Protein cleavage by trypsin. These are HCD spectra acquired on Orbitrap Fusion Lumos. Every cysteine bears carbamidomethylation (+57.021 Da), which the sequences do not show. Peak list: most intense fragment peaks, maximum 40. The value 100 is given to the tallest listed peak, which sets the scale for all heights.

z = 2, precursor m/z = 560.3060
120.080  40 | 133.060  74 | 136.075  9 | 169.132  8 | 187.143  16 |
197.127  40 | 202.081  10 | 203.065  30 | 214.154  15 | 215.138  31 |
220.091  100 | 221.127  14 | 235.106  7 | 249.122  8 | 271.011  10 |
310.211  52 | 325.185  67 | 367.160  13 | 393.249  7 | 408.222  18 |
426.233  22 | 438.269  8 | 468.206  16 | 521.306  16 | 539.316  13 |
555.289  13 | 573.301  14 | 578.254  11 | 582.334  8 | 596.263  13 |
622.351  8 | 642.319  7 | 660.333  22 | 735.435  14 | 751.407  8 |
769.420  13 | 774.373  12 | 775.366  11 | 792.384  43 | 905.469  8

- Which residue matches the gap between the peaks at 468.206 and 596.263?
  The residue mass of glutamine (Q) is 128.059, which matches the gap of 128.057.

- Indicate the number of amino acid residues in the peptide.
  10 residues in total.

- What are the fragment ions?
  [(120.080, "F immonium"), (133.060, "y1+"), (187.143, "a2+"), (197.127, "b2-H2O+"), (202.081, "y2-H2O+"), (203.065, "y2-NH3+"), (215.138, "b2+"), (220.091, "y2+"), (221.127, "internal TF-CO"), (235.106, "internal FS"), (249.122, "internal TF"), (310.211, "b3-H2O+"), (325.185, "internal PVQ"), (367.160, "y3+"), (426.233, "internal PVQT"), (438.269, "internal IPVQ"), (468.206, "y4+"), (573.301, "internal PVQTF"), (578.254, "y5-H2O+"), (596.263, "y5+"), (660.333, "internal PVQTFS"), (735.435, "b7-H2O+"), (774.373, "y7-H2O+"), (792.384, "y7+"), (905.469, "y8+")]

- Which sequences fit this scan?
    ITIPVQTFSN (prob. 0.99)

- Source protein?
  Glial fibrillary acidic protein (GFAP, P14136), residues 377 to 386.

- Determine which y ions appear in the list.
  y1, y2, y3, y4, y5, y7 and y8.

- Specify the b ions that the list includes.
  b2.

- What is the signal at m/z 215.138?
  m/z 215.138 is assigned as b2+, that is, the first 2 residues (IT), charge 1+.